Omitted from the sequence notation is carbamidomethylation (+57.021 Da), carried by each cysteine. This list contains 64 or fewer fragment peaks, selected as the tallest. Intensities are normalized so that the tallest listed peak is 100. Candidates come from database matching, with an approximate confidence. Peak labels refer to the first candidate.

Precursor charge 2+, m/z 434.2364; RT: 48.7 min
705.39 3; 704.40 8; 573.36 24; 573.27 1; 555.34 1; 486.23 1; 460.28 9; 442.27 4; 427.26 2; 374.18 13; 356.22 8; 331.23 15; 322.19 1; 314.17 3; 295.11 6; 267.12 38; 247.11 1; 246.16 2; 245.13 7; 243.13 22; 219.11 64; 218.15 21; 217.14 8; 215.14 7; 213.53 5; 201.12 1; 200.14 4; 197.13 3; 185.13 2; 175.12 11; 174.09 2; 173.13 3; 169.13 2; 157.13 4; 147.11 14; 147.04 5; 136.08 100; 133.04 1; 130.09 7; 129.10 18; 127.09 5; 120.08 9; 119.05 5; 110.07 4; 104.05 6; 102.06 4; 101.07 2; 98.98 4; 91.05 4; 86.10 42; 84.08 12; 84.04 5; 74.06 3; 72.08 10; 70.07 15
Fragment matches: y1 +K 147.11; y2 +A 218.15; y3 +I 331.23; y4 +E 460.28; y5 +I 573.36; y6 +M 704.40; b2 +YM 295.11; y1-H2O 129.10; y1-NH3 130.09; y2-H2O 200.14; y2-NH3 201.12; y4-H2O 442.27; a2 267.12; internal IA-CO 157.13; internal IA 185.13; internal IE-CO 215.14; internal MI-CO 217.14; internal IE 243.13; internal MI 245.13; internal EIA 314.17; internal IEI 356.22; internal MIE 374.18; internal IEIA 427.26; imm. E-H2O 84.04; imm. K-NH3 84.08; imm. L/I 86.10; imm. E 102.06; imm. M 104.05; imm. Y 136.08
Top hit: YMIEIAK 0.99
Precursor mass error: +1.2 ppm
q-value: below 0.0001
Observed mass: 866.458 Da

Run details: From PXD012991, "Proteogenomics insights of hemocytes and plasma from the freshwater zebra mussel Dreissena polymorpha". This sample is of Dreissena polymorpha origin. The digestion used trypsin. Run on Q Exactive.